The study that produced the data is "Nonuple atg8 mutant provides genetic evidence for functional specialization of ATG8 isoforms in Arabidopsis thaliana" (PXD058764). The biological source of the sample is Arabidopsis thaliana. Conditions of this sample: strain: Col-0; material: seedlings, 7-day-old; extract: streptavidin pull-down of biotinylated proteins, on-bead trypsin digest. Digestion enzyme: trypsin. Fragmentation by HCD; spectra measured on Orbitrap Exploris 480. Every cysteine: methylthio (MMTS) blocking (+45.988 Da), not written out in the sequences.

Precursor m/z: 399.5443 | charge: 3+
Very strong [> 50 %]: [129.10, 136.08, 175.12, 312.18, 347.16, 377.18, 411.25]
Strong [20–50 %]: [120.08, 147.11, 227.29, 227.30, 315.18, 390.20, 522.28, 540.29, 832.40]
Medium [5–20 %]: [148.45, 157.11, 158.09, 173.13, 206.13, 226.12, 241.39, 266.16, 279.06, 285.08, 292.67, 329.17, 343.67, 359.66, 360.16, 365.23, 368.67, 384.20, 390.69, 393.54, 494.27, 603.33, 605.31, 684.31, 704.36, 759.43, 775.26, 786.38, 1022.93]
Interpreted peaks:
y(1)+ +R: 175.12
y(2)+ +H: 312.18
y(3)+ +V: 411.25
y(3)++: 206.13
y(4)+ +E: 540.29
y(6)+ +EY: 832.40
b(2)+ +HK: 266.16
b(3)+ +V: 365.23
b(4)+ +E: 494.27
b(5)++ +Y: 329.17
b(6)+ +E: 786.38
y(1)-H2O+: 157.11
y(1)-NH3+: 158.09
y(4)-H2O+: 522.28
parent-H2O+++: 393.54
Imm-Y: 136.08
Best candidate: HKVEYEVHR [confident]
Formula: C53H81N17O15
Calculated mass: 1195.6098 Da
Precursor error: +1.1 ppm
Matched intensity: 41%
Bond coverage: 7 of 8
From protein: AP-2 complex subunit sigma (AP17, Q84WL9)
Organism: Arabidopsis thaliana
Neutral mass: 1195.611 Da